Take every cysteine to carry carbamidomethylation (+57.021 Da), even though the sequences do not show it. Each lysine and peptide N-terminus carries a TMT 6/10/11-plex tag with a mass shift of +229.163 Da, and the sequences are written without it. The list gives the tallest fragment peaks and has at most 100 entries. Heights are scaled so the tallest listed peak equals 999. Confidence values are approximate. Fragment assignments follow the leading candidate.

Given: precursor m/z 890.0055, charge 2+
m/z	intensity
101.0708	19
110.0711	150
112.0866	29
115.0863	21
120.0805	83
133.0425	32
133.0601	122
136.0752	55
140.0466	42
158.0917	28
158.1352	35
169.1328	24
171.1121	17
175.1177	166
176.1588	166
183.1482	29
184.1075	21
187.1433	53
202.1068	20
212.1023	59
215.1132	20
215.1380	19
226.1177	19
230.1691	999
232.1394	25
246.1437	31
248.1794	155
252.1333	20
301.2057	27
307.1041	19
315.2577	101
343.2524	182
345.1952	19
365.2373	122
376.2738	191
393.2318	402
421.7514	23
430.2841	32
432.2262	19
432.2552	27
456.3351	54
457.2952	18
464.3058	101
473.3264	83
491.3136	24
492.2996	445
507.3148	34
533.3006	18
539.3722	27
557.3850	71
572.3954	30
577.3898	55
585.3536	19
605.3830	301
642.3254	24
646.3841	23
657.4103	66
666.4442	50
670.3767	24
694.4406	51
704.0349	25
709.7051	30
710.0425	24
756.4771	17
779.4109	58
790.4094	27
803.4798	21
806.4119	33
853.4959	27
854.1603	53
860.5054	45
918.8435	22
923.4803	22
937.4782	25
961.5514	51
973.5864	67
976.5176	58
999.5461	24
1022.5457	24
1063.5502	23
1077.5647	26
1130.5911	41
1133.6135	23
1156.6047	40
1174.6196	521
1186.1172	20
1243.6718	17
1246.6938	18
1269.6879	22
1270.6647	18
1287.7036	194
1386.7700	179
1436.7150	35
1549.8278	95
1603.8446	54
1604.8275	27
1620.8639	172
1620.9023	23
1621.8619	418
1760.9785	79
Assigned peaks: [(175.1177, "y1 +R"), (232.1394, "y2 +G"), (432.2552, "y4 +SL"), (533.3006, "y5 +T"), (646.3841, "y6 +L"), (806.4119, "y7 +C"), (976.5176, "y9 +GI"), (1077.5647, "y10 +T"), (1174.6196, "y11 +P"), (1287.7036, "y12 +L"), (1386.7700, "y13 +V"), (393.2318, "b1 +Y"), (492.2996, "b2 +V"), (605.3830, "b3 +L"), (803.4798, "b5 +PT"), (860.5054, "b6 +G"), (973.5864, "b7 +I"), (1133.6135, "b8 +C"), (1246.6938, "b9 +L"), (158.0917, "y1-NH3"), (215.1132, "y2-NH3"), (1156.6047, "y11-H2O"), (1269.6879, "y12-H2O"), (1270.6647, "y12-NH3"), (365.2373, "a1"), (464.3058, "a2"), (577.3898, "a3"), (642.3254, "internal PTGICL"), (112.0866, "Imm-R-NH3"), (133.0425, "Imm-C(cam)"), (136.0752, "Imm-Y"), (230.1691, "tag ion")]
Likeliest peptide: YVLPTGICLTSLGR
Conf.: 0.99
PTMs: only the fixed ones
Monoisotopic mass: 1777.9963 Da
Precursor mass error: +0.1 ppm
Explained intensity: 53%
Backbone bonds with an ion: 12 of 13
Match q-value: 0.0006
Protein match: Multidrug resistance-associated protein 4-like (NEMVEDRAFT_v1g115547, A7SEN5)
Location: 140-153
Taxon: Nematostella vectensis
Residues whose order the peaks leave open: S11-L12

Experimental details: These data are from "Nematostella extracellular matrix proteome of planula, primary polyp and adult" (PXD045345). Sample species: Nematostella vectensis. Recorded for this sample: material: decellularized mesoglea (extracellular matrix). For digestion, trypsin was used. For these measurements the instrument was Q Exactive.